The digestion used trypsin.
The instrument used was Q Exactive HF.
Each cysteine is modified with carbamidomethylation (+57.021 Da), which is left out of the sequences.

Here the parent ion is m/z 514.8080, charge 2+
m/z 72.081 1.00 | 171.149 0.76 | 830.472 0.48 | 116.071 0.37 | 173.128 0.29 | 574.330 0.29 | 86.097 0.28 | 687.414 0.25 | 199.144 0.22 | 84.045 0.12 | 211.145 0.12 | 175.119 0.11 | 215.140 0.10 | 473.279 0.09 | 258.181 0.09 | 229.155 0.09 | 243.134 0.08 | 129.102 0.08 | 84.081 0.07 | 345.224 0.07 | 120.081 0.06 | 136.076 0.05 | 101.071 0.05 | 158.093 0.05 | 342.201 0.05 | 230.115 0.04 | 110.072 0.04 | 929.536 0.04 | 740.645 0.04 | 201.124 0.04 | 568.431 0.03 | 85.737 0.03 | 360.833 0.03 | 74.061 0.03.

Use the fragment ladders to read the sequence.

For precursor m/z 514.8080 and charge 2+: neutral mass 1027.601 Da.

With water plus a proton (19.018) as the starting point, the y ladder from the C-terminus reads:
y1 175.119: +156.101 = R
y3 345.224: +170.105 = a gap, perhaps A + V, or G + L/I
y4 473.279: +128.055 = Q
y5 574.330: +101.051 = T
y6 687.414: +113.084 = L/I
y7 830.472: +143.058 = E(+14.02)
y8 929.536: +99.064 = V
The gap from the last y ion to the whole peptide (MH+) is 99.07, which corresponds to V

b ladder from the N-terminus, baseline proton = 1.007:
b2 199.144: +198.137 = a mass that would fit V + V
b3 342.201: +143.057 = E(+14.02)

Combined: VVE[Methyl]LTQ(170.105 Da)R. These steps give only the mass of each gap. Any L could be I.

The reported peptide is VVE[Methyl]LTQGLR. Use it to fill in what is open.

- GL: calculated 170.106, observed 170.105
The whole peptide comes to 1027.603 Da, against 1027.601 measured.

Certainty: highly likely
Peak assignments:
ion	m/z
immonium V	72.081
immonium T	74.061
immonium Q-NH3	84.045
immonium L/I	86.097
immonium Q	101.071
y1-NH3	158.093
a2	171.149
y1	175.119
b2	199.144
int LT	215.140
int TQ	230.115
int VE[Methyl]	243.134
b3	342.201
y3	345.224
y4	473.279
y5	574.330
y6	687.414
y7	830.472
y8	929.536